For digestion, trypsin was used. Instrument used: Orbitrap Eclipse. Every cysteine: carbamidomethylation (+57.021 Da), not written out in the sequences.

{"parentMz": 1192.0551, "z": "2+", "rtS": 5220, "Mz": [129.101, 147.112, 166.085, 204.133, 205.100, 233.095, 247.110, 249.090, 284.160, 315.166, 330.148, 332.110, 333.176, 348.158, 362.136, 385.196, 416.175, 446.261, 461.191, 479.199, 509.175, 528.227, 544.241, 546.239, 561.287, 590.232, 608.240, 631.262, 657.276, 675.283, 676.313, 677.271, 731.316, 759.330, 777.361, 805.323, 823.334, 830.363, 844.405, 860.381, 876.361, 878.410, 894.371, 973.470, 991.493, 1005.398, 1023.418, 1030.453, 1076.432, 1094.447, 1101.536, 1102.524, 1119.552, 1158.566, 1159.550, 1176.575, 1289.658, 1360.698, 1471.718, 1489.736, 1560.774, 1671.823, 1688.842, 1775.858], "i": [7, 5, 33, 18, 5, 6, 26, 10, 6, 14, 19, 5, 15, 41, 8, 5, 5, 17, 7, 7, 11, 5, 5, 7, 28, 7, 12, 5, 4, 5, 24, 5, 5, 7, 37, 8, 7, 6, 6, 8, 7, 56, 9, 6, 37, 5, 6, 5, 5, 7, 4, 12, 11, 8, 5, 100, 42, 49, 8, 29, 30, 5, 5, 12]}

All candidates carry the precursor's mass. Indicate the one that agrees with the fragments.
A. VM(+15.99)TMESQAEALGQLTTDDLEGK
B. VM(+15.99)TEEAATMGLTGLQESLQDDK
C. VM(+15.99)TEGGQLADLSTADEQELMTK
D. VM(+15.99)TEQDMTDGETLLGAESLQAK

VM(+15.99)TMESQAEALGQLTTDDLEGK, labeled A. Matched b and y ions stand at 25 for A, 4 for B, 3 for C and 3 for D.

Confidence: 99%
Annotation: 1176.575 y11, 878.410 y8, 1360.698 y13, 1289.658 y12, 348.158 b3, 991.493 y9, 777.361 y7, 1560.774 y15, 1489.736 y14, 561.287 y5, 247.110 b2, 676.313 y6, 330.148 b3-H2O, 204.133 y2, 446.261 y4, 333.176 y3, 315.166 y3-H2O, 1775.858 y17, 608.240 b5, 1102.524 y10-NH3, 509.175 M(+15.99)TME internal, 1119.552 y10, 249.090 M(+15.99)T internal, 894.371 b8, 1471.718 y14-H2O, 1158.566 y11-H2O, 362.136 TME internal, 805.323 b7-H2O, 461.191 b4-H2O, 876.361 b8-H2O, 479.199 b4, 1094.447 b10, 759.330 b7-CH4SO, 129.101 y1-H2O, 590.232 b5-H2O, 823.334 b7, 1023.418 b9, 284.160 b3-CH4SO, 233.095 TM internal, 1671.823 y16-NH3, 205.100 TM-CO internal, 1159.550 y11-NH3, 544.241 b5-CH4SO, 1688.842 y16, 332.110 TDD internal, 416.175 ESQA internal, 1030.453 b10-CH4SO, 1076.432 b10-H2O, 1005.398 b9-H2O, 147.112 y1, 1101.536 y10-H2O